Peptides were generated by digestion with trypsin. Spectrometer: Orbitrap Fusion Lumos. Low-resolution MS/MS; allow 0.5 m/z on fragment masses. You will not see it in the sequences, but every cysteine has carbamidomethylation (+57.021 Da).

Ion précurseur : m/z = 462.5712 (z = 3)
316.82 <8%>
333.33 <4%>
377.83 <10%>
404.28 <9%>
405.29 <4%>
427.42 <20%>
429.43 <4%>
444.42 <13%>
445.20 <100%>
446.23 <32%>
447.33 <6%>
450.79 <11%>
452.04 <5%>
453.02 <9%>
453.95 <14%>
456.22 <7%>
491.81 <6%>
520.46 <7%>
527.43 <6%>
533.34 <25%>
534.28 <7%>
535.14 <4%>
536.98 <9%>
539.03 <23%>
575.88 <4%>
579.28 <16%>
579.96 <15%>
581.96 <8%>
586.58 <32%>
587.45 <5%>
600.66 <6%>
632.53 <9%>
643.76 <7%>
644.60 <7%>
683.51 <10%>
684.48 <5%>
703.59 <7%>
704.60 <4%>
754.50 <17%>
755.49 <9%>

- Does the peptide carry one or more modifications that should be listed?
  No reportable modification.

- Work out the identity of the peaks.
  - y6^2+, 316.82
- y3, 333.33
- b6^2+, 377.83
- y4, 404.28
- b7^2+, 427.42
- b4, 520.46
- b9^2+, 527.43
- y5, 533.34
- y5 iso1, 534.28
- y6, 632.53
- b5, 683.51
- b5 iso1, 684.48
- y7, 703.59
- y7 iso1, 704.60
- b6, 754.50
- b6 iso1, 755.49

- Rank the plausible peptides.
  KDYLYAVEAADK [high]

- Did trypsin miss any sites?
  Cleavage was missed after K1, for a total of 1.

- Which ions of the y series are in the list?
  y3, y4, y5, y6 and y7.